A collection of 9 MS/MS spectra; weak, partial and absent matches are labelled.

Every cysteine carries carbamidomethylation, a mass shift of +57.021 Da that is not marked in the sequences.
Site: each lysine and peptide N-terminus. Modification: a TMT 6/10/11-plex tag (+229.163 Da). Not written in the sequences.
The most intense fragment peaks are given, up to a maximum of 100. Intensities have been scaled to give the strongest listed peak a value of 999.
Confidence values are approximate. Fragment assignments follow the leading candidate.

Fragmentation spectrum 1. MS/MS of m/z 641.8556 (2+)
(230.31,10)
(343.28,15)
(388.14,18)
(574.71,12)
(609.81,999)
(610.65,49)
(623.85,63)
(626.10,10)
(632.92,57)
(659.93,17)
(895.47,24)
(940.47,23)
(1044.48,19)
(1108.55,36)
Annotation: none
What it could be: unidentified

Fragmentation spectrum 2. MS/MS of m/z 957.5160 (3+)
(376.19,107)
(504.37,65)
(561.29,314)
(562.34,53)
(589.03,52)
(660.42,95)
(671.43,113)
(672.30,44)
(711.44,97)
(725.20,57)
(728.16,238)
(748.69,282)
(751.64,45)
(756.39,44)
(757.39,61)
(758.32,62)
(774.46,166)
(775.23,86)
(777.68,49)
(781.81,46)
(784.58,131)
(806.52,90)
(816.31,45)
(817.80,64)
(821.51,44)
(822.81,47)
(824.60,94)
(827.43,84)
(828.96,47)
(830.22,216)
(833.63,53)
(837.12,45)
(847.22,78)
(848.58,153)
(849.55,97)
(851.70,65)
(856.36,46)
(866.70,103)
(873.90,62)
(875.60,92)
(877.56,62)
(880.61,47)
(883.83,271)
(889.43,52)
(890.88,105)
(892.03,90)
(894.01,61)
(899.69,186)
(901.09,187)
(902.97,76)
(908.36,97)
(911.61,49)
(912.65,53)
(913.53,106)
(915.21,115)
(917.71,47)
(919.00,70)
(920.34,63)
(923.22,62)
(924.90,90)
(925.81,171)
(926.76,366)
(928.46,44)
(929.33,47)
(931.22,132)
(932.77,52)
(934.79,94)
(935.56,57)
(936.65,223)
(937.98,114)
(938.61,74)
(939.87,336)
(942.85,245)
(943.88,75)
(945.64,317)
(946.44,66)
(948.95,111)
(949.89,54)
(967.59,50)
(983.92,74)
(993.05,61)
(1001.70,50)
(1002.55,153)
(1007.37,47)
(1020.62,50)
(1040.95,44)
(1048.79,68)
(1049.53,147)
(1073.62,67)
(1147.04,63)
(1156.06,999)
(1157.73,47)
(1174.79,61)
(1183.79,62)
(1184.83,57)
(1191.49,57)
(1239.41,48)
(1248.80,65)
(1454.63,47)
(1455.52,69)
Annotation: y1 +K = 376.19 | y2 +Q = 504.37 | y3 +G = 561.29 | y4 +V = 660.42 | y5 +N = 774.46 | y7 +DL = 1002.55 | y8 +A = 1073.62 | b5 = 877.56 | b9^2+ = 671.43 | b10 +I = 1454.63 | b10^2+ = 728.16 | b11^2+ +L = 784.58 | b13^2+ +ET = 899.69 | b14^2+ +A = 934.79 | b16^2+ +DL = 1049.53 | b18^2+ +NV = 1156.06 | y3 isotope = 562.34
What it could be: {"LCNIFSTEFILETADLNVGQK": "firm, 99%"}

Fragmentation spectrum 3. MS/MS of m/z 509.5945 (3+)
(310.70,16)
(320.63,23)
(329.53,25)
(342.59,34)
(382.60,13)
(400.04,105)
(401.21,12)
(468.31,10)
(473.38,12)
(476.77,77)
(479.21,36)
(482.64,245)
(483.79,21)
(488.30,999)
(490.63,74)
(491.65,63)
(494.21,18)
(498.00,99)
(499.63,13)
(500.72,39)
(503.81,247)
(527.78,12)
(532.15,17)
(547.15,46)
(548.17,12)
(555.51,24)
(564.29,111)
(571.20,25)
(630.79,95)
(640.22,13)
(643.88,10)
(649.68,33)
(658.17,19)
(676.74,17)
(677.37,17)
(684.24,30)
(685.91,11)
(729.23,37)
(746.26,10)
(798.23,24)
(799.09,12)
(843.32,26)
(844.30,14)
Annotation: y4 = 547.15 | y5 +H = 684.24 | y5^2+ = 342.59 | y6 +N = 798.23 | b3 +VQN = 571.20 | b5 +SA = 729.23 | b6 +N = 843.32 | b7^2+ +H = 490.63 | b8^2+ +M[Oxidation] = 564.29 | b7-17^2+ = 482.64 | y3 or y6^2+ = 400.04 | precursor-18^3+ = 503.81 | y4 isotope = 548.17 | y6 isotope = 799.09 | b6 isotope = 844.30
What it could be: {"VQNSANHM[Oxidation]PQR": "firm, 99%"}

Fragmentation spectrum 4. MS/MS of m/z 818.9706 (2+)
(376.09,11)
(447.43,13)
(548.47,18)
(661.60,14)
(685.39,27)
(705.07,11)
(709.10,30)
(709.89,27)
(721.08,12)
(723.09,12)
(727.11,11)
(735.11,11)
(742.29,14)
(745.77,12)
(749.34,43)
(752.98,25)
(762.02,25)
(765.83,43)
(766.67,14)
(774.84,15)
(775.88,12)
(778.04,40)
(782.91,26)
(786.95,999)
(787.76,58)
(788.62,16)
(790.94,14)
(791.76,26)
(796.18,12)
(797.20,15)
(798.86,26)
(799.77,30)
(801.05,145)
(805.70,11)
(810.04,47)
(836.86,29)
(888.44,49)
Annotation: none
What it could be: no reliable match

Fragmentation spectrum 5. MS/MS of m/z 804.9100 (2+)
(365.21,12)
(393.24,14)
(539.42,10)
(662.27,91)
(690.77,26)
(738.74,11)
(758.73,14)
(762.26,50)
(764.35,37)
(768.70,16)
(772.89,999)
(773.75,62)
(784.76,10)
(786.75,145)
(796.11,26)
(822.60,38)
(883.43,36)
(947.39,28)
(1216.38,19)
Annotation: none
What it could be: unknown

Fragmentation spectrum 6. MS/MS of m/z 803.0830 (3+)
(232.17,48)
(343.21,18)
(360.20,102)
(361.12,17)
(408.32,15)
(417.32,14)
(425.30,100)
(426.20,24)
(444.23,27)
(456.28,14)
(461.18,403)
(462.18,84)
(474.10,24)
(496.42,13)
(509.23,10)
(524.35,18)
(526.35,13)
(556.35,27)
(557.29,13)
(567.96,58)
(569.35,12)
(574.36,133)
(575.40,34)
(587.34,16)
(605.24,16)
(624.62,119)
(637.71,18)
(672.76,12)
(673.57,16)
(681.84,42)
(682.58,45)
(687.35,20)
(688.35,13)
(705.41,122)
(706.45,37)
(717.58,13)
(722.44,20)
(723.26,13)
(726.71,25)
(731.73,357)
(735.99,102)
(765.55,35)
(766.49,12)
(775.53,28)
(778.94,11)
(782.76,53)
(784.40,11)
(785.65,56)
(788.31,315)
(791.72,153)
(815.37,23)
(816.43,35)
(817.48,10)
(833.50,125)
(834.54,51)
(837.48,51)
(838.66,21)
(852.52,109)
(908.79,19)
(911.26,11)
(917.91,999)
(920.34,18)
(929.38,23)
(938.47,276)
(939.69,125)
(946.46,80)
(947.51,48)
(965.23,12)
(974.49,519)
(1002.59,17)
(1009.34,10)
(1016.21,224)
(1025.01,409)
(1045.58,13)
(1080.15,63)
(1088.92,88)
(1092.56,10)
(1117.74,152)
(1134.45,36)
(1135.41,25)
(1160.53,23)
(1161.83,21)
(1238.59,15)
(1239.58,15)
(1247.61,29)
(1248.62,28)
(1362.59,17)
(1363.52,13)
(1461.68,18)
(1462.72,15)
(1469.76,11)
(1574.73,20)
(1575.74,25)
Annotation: y2 +GR = 232.17 | y3 +Q = 360.20 | y4 +T = 461.18 | y5 +L = 574.36 | y6 +M = 705.41 | y7 +Q = 833.50 | y8 +I = 946.46 | y9 +V = 1045.58 | y10 +D = 1160.53 | b5 = 837.48 | b6 +T = 938.47 | b8 +PV = 1134.45 | b9 +I = 1247.61 | b9^2+ = 624.62 | b10^2+ +D = 681.84 | b11^2+ +V = 731.73 | b12 +I = 1574.73 | b12^2+ = 788.31 | b14^2+ +QM = 917.91 | b15^2+ +L = 974.49 | b16^2+ +T = 1025.01 | b17^2+ +Q = 1088.92 | y4-17 = 444.23 | y5-18 = 556.35 | y7-18 = 815.37 | y7-17 = 816.43 | b11-18^2+ = 722.44 | y3 isotope = 361.12 | y4 isotope = 462.18 | y5 isotope = 575.40 | y6 isotope = 706.45 | y7-17 isotope = 817.48 | y7 isotope = 834.54 | b5 isotope = 838.66 | y8 isotope = 947.51 | b8 isotope = 1135.41 | b9 isotope = 1248.62 | b12 isotope = 1575.74
What it could be: {"SCQMTTPVIDVIQMLTQGR": "firm, 99%"}

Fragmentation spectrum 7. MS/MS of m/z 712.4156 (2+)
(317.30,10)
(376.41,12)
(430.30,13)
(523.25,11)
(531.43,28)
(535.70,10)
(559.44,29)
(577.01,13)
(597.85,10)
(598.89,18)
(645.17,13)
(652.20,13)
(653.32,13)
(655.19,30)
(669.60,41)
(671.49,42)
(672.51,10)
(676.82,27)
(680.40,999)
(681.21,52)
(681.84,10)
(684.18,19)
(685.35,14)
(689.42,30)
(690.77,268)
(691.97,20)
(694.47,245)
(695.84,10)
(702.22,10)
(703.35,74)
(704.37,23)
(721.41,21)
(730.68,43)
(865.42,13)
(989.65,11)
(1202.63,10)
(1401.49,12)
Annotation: none
What it could be: no confident match

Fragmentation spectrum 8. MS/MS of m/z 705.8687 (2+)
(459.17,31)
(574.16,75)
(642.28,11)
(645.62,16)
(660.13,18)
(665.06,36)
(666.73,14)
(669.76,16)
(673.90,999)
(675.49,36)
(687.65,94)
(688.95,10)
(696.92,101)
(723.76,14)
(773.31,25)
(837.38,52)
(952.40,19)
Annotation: none
What it could be: no confident match

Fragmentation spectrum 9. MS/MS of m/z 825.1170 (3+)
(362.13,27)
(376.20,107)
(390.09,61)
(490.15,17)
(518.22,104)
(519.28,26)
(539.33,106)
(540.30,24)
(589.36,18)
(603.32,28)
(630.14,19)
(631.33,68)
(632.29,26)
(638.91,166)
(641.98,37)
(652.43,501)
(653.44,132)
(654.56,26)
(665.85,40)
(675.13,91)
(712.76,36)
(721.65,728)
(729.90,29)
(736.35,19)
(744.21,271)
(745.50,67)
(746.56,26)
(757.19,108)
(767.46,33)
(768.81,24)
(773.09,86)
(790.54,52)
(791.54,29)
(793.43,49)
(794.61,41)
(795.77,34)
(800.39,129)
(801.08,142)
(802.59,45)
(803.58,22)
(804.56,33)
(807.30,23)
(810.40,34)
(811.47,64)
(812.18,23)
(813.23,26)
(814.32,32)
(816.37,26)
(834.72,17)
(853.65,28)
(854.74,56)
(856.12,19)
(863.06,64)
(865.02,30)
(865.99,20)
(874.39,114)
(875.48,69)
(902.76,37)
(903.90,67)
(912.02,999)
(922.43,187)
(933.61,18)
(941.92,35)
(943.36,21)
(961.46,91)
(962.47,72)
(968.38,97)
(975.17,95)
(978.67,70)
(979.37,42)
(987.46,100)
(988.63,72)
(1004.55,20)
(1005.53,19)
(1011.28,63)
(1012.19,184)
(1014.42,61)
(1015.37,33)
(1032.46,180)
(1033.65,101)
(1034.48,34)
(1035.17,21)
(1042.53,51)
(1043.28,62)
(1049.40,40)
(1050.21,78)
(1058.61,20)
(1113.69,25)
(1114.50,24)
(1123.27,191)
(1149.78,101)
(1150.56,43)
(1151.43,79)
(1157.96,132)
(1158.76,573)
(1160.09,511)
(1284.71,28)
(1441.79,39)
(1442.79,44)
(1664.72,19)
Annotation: y1 +K = 376.20 | y2 +Y = 539.33 | y3 +I = 652.43 | y4 +D = 767.46 | y6 +YG = 987.46 | y8 +PK = 1441.79 | y8^2+ = 721.65 | y9^2+ +A = 757.19 | y10^2+ +S = 800.39 | y11^2+ +E = 865.02 | y12^2+ +N = 922.43 | y13^2+ +I = 978.67 | y14^2+ +Q = 1042.53 | b1 +C = 390.09 | b2 +Q = 518.22 | b3 +I = 631.33 | b4 +N = 745.50 | b5 +E = 874.39 | b6 +S = 961.46 | b7 +A = 1032.46 | b9^2+ +PK = 744.21 | b13^2+ = 968.38 | b7-18 = 1014.42 | a1 = 362.13 | a3 = 603.32 | b2 isotope = 519.28 | y2 isotope = 540.30 | b3 isotope = 632.29 | y3 isotope = 653.44 | b4 isotope = 746.56 | b5 isotope = 875.48 | b6 isotope = 962.47 | y6 isotope = 988.63 | b7-18 isotope = 1015.37 | b7 isotope = 1033.65 | y8 isotope = 1442.79
What it could be: {"CQINESAPKYGDIYK": "firm, 99%"}

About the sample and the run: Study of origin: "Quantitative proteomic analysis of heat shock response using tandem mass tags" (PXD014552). Derived from Saccharomyces cerevisiae. Reduction (TCEP), alkylation (iodoacetamide), chloroform-methanol cleanup, trypsin digestion, Sep-Pak desalting, TMT 2-plex labelling, basic-pH C18 fractionation into super-fractions, nano-LC C18 on Orbitrap Fusion/Lumos with CID MS2 ion trap and SPS-HCD MS3 (multinotch). MS2 resolution: low (0.5 m/z tolerance).